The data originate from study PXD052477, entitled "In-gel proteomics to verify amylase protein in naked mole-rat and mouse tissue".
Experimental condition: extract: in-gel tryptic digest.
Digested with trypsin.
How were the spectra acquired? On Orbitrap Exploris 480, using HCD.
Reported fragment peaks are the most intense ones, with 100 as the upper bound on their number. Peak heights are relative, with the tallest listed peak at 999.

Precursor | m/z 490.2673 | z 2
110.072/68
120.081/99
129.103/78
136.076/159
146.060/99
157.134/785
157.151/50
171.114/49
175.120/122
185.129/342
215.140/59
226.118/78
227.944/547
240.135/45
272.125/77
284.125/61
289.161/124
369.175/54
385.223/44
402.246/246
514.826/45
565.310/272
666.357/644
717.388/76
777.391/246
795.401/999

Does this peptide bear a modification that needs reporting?
Modifications to report: none.

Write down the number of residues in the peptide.
The peptide is 8 residues long.

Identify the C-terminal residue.
R (arginine).

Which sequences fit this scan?
ALETYLNR, probability 0.99

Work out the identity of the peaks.
136.08 [Imm-Y] | 157.13 [a2] | 175.12 [y1] | 185.13 [b2] | 289.16 [y2] | 385.22 [y3-NH3] | 402.25 [y3] | 565.31 [y4] | 666.36 [y5] | 777.39 [y6-H2O] | 795.40 [y6]